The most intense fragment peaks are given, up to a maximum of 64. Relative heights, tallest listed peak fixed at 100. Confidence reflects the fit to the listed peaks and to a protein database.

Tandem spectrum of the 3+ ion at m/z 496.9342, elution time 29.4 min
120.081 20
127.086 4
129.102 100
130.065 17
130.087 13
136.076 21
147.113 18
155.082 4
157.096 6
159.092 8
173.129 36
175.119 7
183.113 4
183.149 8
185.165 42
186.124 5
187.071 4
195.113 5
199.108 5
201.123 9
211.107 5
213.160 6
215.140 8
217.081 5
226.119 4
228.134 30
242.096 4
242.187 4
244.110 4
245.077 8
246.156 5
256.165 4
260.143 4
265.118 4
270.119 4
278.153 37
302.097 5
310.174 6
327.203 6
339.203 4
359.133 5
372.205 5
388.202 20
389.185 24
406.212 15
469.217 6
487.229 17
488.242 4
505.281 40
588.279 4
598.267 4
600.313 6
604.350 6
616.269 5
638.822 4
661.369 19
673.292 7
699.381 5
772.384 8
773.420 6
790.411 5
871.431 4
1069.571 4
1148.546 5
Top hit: VIKGWDEGVVQMK
Confidence: 99%
Not ruled out: none in contention
Modified residues: none | Molecular formula: C67H109N17O19S | Monoisotopic mass: 1487.7806 Da | Mass error: +0.1 ppm | Intensity explained: 57% | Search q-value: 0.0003 | Source protein: peptidylprolyl isomerase (AA0117_g7784, A0A177DNQ8) | Residues: 59-71
Marked peaks:
120.081 20 n/a
127.086 4 n/a
129.102 100 y1-H2O
130.065 17 n/a
130.087 13 y1-NH3
136.076 21 n/a
147.113 18 y1
155.082 4 n/a
157.096 6 n/a
159.092 8 immonium W
173.129 36 n/a
175.119 7 n/a
183.113 4 n/a
183.149 8 n/a
185.165 42 a2
186.124 5 n/a
187.071 4 n/a
195.113 5 n/a
199.108 5 n/a
201.123 9 n/a
211.107 5 n/a
213.160 6 b2
215.140 8 n/a
217.081 5 n/a
226.119 4 n/a
228.134 30 n/a
242.096 4 n/a
242.187 4 n/a
244.110 4 n/a
245.077 8 n/a
246.156 5 n/a
256.165 4 int(GVV)
260.143 4 y2-H2O
265.118 4 n/a
270.119 4 n/a
278.153 37 y2
302.097 5 int(DEG)
310.174 6 n/a
327.203 6 int(VVQ)
339.203 4 n/a
359.133 5 int(GWD)
372.205 5 int(KGW)
388.202 20 y3-H2O
389.185 24 y3-NH3
406.212 15 y3
469.217 6 n/a
487.229 17 int(KGWD)
488.242 4 n/a
505.281 40 y4
588.279 4 n/a
598.267 4 n/a
600.313 6 n/a
604.350 6 y5
616.269 5 n/a
638.822 4 y11^2
661.369 19 y6
673.292 7 n/a
699.381 5 b6
772.384 8 n/a
773.420 6 n/a
790.411 5 y7
871.431 4 n/a
1069.571 4 n/a
1148.546 5 y10

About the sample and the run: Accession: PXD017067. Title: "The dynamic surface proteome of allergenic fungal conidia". Experimental condition: organism: Alternaria alternata; material: resting conidia. The digesting enzyme was trypsin. The peptides were measured on Q Exactive.